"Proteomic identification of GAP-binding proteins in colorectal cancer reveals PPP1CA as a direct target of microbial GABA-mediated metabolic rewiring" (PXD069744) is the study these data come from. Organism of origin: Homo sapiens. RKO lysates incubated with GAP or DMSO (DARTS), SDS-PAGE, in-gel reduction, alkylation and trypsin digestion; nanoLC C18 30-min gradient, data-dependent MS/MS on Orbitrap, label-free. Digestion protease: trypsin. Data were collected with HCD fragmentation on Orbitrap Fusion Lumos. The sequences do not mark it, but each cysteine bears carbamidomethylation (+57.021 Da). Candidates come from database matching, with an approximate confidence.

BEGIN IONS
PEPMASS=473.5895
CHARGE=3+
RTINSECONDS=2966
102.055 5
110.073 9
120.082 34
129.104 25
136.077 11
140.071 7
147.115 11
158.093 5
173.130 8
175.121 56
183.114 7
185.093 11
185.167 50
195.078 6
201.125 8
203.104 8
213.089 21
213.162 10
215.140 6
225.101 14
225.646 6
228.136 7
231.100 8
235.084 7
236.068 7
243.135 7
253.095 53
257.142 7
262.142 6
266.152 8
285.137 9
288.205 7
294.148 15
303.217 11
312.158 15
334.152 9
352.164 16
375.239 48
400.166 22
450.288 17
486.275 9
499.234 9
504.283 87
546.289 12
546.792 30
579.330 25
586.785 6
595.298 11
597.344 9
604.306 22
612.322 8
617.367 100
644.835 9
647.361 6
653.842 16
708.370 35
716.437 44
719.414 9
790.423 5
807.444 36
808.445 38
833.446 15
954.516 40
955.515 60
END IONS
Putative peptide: LVN(+0.98)HFVEEFKR
Match confidence: 98%
Formula: C66H99N17O18
Theoretical neutral mass: 1417.7354 Da
Precursor error: +7.9 ppm
Protein match: Heat shock 70 kDa protein 1A (HSPA1A, P0DMV8)
Location: 237-247
Species: Homo sapiens
Order not fixed by the main ion series: L1-V2
Fragment matches: 175.121: y1, 303.217: y2, 450.288: y3, 225.646: y3^2, 579.330: y4, 708.370: y5, 807.444: y6, 954.516: y7, 546.289: y8^2, 213.162: b2, 612.322: b5, 158.093: y1-NH3, 790.423: y6-NH3, 644.835: y10-NH3^2, 595.298: b5-NH3, 185.167: a2, 352.164: internal VN(+0.98)H, 400.166: internal N(+0.98)HF, 499.234: internal VN(+0.98)HF, 102.055: Imm-E, 110.073: Imm-H, 120.082: Imm-F, 808.445: y6+i